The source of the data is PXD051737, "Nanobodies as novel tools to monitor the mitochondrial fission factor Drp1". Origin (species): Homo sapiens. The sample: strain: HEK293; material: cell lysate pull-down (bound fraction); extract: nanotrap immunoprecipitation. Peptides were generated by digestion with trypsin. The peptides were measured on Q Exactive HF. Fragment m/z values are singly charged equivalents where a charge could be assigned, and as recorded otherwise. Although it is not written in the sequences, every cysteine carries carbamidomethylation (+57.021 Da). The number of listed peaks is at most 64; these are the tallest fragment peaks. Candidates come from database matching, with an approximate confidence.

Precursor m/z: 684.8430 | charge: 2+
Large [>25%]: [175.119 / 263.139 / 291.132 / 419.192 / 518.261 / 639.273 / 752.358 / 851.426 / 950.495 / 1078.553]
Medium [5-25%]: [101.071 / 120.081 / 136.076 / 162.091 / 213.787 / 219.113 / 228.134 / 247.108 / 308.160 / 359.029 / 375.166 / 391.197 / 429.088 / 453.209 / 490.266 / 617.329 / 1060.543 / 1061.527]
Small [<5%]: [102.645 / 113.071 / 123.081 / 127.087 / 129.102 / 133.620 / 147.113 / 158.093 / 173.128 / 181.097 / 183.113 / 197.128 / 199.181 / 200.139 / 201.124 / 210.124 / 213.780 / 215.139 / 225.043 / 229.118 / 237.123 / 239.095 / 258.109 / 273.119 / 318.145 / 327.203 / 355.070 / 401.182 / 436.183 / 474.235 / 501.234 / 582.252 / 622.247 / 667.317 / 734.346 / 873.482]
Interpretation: (+26.02)-TYQVVLGEYDR (75%)
Precursor neutral mass: 1367.671 Da
Annotated peaks: imm(Q) 101.071 | imm(Y) 136.076 | y1-NH3+ 158.093 | y1+ 175.119 | QV-CO internal 200.139 | QV internal 228.134 | a2+ 263.139 | b2+ 291.132 | QVV internal 327.203 | a3+ 391.197 | b3-H2O+ 401.182 | b3+ 419.192 | y3-NH3+ 436.183 | y3+ 453.209 | a4+ 490.266 | b4-NH3+ 501.234 | b4+ 518.261 | y4+ 582.252 | b5+ 617.329 | y5-NH3+ 622.247 | y5+ 639.273 | y6-H2O+ 734.346 | y6+ 752.358 | y7+ 851.426 | y8+ 950.495 | y9-H2O+ 1060.543 | b9-H2O+ 1061.527 | y9+ 1078.553